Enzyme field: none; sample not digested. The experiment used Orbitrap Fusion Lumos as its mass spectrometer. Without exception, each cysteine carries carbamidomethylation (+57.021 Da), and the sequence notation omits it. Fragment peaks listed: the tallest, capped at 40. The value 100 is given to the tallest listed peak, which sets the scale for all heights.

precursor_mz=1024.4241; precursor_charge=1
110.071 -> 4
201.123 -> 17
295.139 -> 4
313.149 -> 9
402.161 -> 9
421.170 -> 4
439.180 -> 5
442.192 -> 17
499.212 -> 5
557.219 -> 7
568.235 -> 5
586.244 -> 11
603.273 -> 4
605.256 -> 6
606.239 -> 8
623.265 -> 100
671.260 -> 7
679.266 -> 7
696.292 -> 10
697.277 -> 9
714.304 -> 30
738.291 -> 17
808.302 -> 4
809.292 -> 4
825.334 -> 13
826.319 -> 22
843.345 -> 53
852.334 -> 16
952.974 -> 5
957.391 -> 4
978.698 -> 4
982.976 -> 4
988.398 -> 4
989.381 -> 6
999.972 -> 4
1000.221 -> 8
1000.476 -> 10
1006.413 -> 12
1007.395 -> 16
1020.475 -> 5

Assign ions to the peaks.
295.139 (internal PSQ-H2O), 313.149 (internal PSQ), 402.161 (b4), 421.170 (y3-H2O), 439.180 (y3), 442.192 (internal PSQE), 499.212 (b5), 568.235 (b6-H2O), 586.244 (b6), 605.256 (y5-H2O), 606.239 (y5-NH3), 623.265 (y5), 696.292 (b7-H2O), 697.277 (b7-NH3), 714.304 (b7), 738.291 (y6), 825.334 (b8-H2O), 826.319 (b8-NH3), 843.345 (b8), 852.334 (y7), 1006.413 (parent-H2O), 1007.395 (parent-NH3)

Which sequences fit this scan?
- TANDPSQEY (confidence 0.99)

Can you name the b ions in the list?
b4, b5, b6, b7 and b8.